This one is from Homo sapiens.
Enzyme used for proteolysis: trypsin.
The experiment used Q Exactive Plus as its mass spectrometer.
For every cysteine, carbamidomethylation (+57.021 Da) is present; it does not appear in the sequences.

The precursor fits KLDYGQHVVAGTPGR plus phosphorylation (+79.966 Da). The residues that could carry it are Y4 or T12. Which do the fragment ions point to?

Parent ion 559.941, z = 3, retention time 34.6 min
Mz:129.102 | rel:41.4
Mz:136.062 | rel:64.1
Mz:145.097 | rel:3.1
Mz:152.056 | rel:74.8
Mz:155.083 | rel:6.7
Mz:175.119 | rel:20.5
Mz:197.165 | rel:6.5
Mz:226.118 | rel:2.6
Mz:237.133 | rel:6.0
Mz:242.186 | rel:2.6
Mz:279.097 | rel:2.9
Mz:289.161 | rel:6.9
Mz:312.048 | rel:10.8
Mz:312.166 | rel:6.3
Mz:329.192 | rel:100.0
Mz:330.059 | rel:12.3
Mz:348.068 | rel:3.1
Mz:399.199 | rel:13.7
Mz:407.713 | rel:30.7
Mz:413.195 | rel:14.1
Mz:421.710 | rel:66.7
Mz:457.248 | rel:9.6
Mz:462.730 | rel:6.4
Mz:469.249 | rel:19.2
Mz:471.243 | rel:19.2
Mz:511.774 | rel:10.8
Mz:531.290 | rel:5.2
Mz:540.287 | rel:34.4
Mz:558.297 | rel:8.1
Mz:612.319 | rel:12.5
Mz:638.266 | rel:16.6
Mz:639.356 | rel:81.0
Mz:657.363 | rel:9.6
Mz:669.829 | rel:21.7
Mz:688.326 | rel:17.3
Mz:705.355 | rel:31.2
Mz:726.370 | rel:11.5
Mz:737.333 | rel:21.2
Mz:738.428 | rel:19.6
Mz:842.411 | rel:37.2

KLDYGQHVVAGT[Phospho]PGR, modified at T12. Compatible with b7++ at 421.710, b6 at 705.355 and b7 at 842.411: T12. Not compatible: Y4.

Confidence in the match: 99%
Interpreted peaks: y1 at 175.119, y3 at 329.192, y6 at 638.266, y7 at 737.333, b2 at 242.186, b6 at 705.355, b7 at 842.411, b7++ at 421.710, b8++ at 471.243, y3-NH3 at 312.166, y5-H3PO4 at 469.249, y6-H3PO4 at 540.287, y7-H3PO4 at 639.356, y8-H3PO4 at 738.428, y12-H3PO4++ at 612.319, y13-H3PO4++ at 669.829, y14-H3PO4++ at 726.370, b6-NH3 at 688.326, b7-NH3++ at 413.195, b8-NH3++ at 462.730, b9-H2O++ at 511.774, int HV at 237.133, int DY at 279.097